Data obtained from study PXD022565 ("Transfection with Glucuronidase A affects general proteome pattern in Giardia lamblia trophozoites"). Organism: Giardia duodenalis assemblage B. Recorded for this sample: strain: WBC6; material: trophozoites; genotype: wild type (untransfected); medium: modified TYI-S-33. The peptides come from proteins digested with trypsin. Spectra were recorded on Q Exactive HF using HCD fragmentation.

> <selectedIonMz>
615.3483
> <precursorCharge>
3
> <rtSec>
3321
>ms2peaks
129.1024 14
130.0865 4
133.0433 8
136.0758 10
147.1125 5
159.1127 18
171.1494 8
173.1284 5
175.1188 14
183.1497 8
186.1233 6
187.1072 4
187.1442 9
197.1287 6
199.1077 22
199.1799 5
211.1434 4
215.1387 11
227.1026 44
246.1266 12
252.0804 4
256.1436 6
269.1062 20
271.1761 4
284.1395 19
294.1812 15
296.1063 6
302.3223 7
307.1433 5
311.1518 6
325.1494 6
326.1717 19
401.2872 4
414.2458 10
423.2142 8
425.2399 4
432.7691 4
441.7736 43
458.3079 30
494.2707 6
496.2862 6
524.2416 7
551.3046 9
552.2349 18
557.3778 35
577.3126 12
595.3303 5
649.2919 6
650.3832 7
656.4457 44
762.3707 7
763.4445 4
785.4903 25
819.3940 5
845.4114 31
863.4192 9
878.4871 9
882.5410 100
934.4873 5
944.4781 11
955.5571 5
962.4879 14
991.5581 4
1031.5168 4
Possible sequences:
- MHPWPITVPEVVGIIR | almost certain, 99%
Mods: none
Molecular formula: C87H138N22O20S
Matched intensity: 72%
Backbone bonds with an ion: 12 of 15
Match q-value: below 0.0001
Taxon: Giardia duodenalis
Peak assignments: y1+ = 175.1188; int. PI-CO = 183.1497; int. IT-CO = 187.1442; int. VP = 197.1287; int. PE-CO = 199.1077; int. PI = 211.1434; int. IT = 215.1387; int. PE = 227.1026; int. PW-CO = 256.1436; b2+ = 269.1062; y2-NH3+ = 271.1761; int. PW = 284.1395; b5++ = 325.1494; int. VPE = 326.1717; y3+ = 401.2872; b7-H2O++ = 423.2142; int. VPEV = 425.2399; y8-H2O++ = 432.7691; y8++ = 441.7736; y4+ = 458.3079; a4+ = 524.2416; b4+ = 552.2349; y5+ = 557.3778; b5+ = 649.2919; y6+ = 656.4457; b6+ = 762.3707; y7+ = 785.4903; b7-H2O+ = 845.4114; b7+ = 863.4192; y8+ = 882.5410; b8-H2O+ = 944.4781; b8+ = 962.4879